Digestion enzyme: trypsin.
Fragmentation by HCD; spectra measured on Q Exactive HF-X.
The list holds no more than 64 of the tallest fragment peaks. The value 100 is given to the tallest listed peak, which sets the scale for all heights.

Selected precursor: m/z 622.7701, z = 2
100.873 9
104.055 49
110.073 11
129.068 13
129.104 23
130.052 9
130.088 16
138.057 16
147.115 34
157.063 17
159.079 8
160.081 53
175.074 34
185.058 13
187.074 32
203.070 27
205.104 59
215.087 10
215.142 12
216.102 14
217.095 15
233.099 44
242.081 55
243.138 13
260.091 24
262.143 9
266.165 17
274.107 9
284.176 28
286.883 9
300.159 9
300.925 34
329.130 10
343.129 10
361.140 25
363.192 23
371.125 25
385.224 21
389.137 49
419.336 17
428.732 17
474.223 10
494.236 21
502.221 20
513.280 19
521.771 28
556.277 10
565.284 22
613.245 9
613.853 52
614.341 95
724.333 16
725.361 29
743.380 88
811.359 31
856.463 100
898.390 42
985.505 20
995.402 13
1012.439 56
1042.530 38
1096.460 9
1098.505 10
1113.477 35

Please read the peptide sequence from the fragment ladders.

For the precursor at m/z 622.7701 in charge state 2+, the neutral mass is 1243.526 Da.

From the C-terminus, the y series, with water plus one proton (19.018) as its origin:
y1 147.115: +128.097 = K
y2 262.143: +115.028 = D
y3 363.192: +101.049 = T
y4 494.236: +131.044 = M
y6 724.333: +230.097 = a gap, perhaps E + T, or M + V
y7 811.359: +87.026 = S
y8 898.390: +87.031 = S
y9 1012.439: +114.049 = N
y10 1113.477: +101.038 = T
MH+ exceeds the last y ion by 131.06, corresponding to M

What the steps support is MTNSS[230.097]MTDK; they leave the rest open.

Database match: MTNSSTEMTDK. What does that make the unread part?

230.097 = TE (calculated 230.090)
The whole peptide comes to 1243.506 Da, against 1243.526 measured.

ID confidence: confident
Peak assignments:
* 104.06 = Imm-M
* 129.10 = y(1)-H2O
* 130.09 = y(1)-NH3
* 147.12 = y(1)
* 205.10 = a(2)
* 215.09 = b(2)-H2O
* 233.10 = b(2)
* 262.14 = y(2)
* 329.13 = b(3)-H2O
* 363.19 = y(3)
* 494.24 = y(4)
* 724.33 = y(6)
* 811.36 = y(7)
* 898.39 = y(8)
* 995.40 = y(9)-NH3
* 1012.44 = y(9)
* 1096.46 = y(10)-NH3
* 1113.48 = y(10)